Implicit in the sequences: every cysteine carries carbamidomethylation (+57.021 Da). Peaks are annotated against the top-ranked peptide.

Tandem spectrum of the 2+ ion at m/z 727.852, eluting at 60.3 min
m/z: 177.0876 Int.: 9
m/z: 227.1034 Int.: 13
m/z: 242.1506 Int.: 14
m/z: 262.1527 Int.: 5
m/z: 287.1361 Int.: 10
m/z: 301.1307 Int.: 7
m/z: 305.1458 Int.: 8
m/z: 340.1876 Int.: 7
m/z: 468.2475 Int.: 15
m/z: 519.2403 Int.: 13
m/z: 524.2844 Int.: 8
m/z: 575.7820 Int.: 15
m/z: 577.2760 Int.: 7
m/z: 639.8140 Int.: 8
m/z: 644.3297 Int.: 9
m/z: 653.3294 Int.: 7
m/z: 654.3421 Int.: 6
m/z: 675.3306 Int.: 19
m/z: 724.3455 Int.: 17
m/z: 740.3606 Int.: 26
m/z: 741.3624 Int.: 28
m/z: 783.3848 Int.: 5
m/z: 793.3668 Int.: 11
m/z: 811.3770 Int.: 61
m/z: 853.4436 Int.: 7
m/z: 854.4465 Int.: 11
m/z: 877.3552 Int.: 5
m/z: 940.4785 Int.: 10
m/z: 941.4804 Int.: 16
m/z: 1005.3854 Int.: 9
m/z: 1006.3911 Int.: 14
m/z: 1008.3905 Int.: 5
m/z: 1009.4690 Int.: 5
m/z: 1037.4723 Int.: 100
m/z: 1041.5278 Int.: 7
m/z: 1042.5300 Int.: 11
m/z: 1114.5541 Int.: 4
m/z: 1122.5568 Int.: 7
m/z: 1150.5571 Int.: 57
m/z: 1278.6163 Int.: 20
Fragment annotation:
- b9, 1037.47
- b7, 811.38
- b10, 1150.56
- b11, 1278.62
- b12²⁺, 675.33
- b6, 724.35
- b10²⁺, 575.78
- internal PELQ, 468.25
- internal LQ, 242.15
- internal PE, 227.10
- b9²⁺, 519.24
- b7-H2O, 793.37
- y3-H2O, 287.14
- y2, 177.09
- y6, 644.33
- b11²⁺, 639.81
- y3, 305.15
- internal PEL, 340.19
- a10, 1122.56
- b5, 577.28
- a7, 783.38
Top candidate: RFGSEFSPELQAS
Probability: 99%
Could also be: none found
Monoisotopic mass: 1453.6838 Da | Matched intensity: 69% | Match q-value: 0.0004 | Protein: Hemoglobin fetal subunit beta (P02081) | Position in protein: 116-128 | Species: Bos taurus

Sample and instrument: The material is from Mus musculus. The sample: strain: MIN6; material: small extracellular vesicles from beta cells; treatment: pro-inflammatory cytokines. Digestion was done with trypsin. The spectra come from Orbitrap Fusion Lumos, and fragmentation was by HCD.